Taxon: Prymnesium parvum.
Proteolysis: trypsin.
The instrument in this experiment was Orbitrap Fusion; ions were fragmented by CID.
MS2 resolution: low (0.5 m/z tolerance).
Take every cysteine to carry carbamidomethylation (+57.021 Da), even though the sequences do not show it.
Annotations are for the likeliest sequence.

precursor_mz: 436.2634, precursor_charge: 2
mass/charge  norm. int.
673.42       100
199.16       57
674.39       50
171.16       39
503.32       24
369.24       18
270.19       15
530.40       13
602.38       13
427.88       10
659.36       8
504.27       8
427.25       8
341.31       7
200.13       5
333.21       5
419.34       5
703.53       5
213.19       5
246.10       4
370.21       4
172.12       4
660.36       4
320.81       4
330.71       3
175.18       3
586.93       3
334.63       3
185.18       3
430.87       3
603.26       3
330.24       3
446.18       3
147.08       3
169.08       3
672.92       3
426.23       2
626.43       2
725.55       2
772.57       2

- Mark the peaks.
  147.08 = y(1)+, 246.10 = y(2)+, 446.18 = y(4)+, 503.32 = y(5)+, 602.38 = y(6)+, 673.42 = y(7)+, 772.57 = y(8)+, 199.16 = b(2)+, 270.19 = b(3)+, 369.24 = b(4)+, 426.23 = b(5)+, 626.43 = b(7)+, 725.55 = b(8)+, 171.16 = a(2)+, 341.31 = a(4)+, 427.25 = prec-H2O++, 370.21 = b(4)+ M+1, 504.27 = y(5)+ M+1, 603.26 = y(6)+ M+1, 674.39 = y(7)+ M+1

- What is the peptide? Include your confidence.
  VVAVGAEVK
Confidence in the match: near certain, 99%
Alternatives: none in contention

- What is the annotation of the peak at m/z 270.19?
  The peak at m/z 270.19 comes from b(3)+, that is, the first 3 residues (VVA), charge 1+.

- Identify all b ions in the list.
  b2, b3, b4, b5, b7 and b8.

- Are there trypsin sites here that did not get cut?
  Missed cleavages: none.